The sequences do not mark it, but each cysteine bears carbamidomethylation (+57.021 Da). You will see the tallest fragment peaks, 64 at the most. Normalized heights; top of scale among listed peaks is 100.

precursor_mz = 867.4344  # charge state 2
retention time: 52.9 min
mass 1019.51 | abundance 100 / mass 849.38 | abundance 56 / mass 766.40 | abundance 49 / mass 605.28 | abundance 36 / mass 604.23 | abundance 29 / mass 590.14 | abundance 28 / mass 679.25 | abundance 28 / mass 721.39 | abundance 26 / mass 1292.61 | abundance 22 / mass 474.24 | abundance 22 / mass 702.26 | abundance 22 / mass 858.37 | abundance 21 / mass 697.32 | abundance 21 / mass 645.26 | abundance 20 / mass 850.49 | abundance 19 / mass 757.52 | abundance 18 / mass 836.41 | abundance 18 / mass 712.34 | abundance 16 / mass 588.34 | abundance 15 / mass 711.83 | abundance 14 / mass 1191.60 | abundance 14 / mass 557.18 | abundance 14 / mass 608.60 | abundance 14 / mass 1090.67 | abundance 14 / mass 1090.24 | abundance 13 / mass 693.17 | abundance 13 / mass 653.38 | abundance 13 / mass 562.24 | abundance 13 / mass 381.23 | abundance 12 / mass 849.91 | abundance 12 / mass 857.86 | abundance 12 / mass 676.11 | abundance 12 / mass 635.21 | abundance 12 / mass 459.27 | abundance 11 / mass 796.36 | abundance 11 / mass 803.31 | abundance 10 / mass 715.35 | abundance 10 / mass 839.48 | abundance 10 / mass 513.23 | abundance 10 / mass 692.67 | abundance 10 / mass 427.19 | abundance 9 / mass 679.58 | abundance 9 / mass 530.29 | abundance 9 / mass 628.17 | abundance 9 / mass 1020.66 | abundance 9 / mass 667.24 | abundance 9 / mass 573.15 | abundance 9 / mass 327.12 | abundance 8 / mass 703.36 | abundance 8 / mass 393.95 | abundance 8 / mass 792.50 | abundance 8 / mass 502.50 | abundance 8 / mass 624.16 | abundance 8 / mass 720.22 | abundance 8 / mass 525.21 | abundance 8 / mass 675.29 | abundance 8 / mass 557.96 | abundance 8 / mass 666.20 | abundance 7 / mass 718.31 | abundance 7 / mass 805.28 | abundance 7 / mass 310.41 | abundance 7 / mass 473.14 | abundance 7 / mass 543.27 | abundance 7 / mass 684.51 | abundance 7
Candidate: TTPAATTAPSSSTWVQK
Match confidence: 90%
PTMs: none
Formula: C75H120N20O27
Calculated monoisotopic mass: 1732.8632 Da
Mass error: -5.1 ppm
Matched intensity: 27%
Bond coverage: 6 of 16
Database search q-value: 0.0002
Observed mass: 1732.854 Da
Residues whose order the peaks leave open: P9-K17
Assignments:
mass 1019.51 | abundance 100 | ann y9 / mass 849.38 | abundance 56 | ann ? / mass 766.40 | abundance 49 | ann y15++ / mass 605.28 | abundance 36 | ann ? / mass 604.23 | abundance 29 | ann ? / mass 590.14 | abundance 28 | ann ? / mass 679.25 | abundance 28 | ann ? / mass 721.39 | abundance 26 | ann ? / mass 1292.61 | abundance 22 | ann y12 / mass 474.24 | abundance 22 | ann ? / mass 702.26 | abundance 22 | ann ? / mass 858.37 | abundance 21 | ann prec-H2O++ / mass 697.32 | abundance 21 | ann b8-H2O / mass 645.26 | abundance 20 | ann ? / mass 850.49 | abundance 19 | ann ? / mass 757.52 | abundance 18 | ann ? / mass 836.41 | abundance 18 | ann ? / mass 712.34 | abundance 16 | ann ? / mass 588.34 | abundance 15 | ann ? / mass 711.83 | abundance 14 | ann ? / mass 1191.60 | abundance 14 | ann y11 / mass 557.18 | abundance 14 | ann ? / mass 608.60 | abundance 14 | ann ? / mass 1090.67 | abundance 14 | ann y10 / mass 1090.24 | abundance 13 | ann ? / mass 693.17 | abundance 13 | ann ? / mass 653.38 | abundance 13 | ann ? / mass 562.24 | abundance 13 | ann ? / mass 381.23 | abundance 12 | ann ? / mass 849.91 | abundance 12 | ann ? / mass 857.86 | abundance 12 | ann ? / mass 676.11 | abundance 12 | ann ? / mass 635.21 | abundance 12 | ann ? / mass 459.27 | abundance 11 | ann ? / mass 796.36 | abundance 11 | ann ? / mass 803.31 | abundance 10 | ann ? / mass 715.35 | abundance 10 | ann b8 / mass 839.48 | abundance 10 | ann ? / mass 513.23 | abundance 10 | ann ? / mass 692.67 | abundance 10 | ann ? / mass 427.19 | abundance 9 | ann ? / mass 679.58 | abundance 9 | ann ? / mass 530.29 | abundance 9 | ann ? / mass 628.17 | abundance 9 | ann ? / mass 1020.66 | abundance 9 | ann y9 isotope / mass 667.24 | abundance 9 | ann ? / mass 573.15 | abundance 9 | ann ? / mass 327.12 | abundance 8 | ann ? / mass 703.36 | abundance 8 | ann ? / mass 393.95 | abundance 8 | ann ? / mass 792.50 | abundance 8 | ann ? / mass 502.50 | abundance 8 | ann ? / mass 624.16 | abundance 8 | ann ? / mass 720.22 | abundance 8 | ann ? / mass 525.21 | abundance 8 | ann b6-H2O / mass 675.29 | abundance 8 | ann ? / mass 557.96 | abundance 8 | ann ? / mass 666.20 | abundance 7 | ann ? / mass 718.31 | abundance 7 | ann y14++ / mass 805.28 | abundance 7 | ann ? / mass 310.41 | abundance 7 | ann ? / mass 473.14 | abundance 7 | ann ? / mass 543.27 | abundance 7 | ann ? / mass 684.51 | abundance 7 | ann ?

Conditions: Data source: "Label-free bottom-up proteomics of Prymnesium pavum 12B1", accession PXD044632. The sample was taken from Prymnesium parvum. Sample details: strain: 12B1; material: lyophilized cell pellet; extract: tryptic peptides (urea/SDS lysate). Digest: trypsin. Recorded with CID fragmentation (instrument: Orbitrap Fusion). MS2 resolution: low (0.5 m/z tolerance).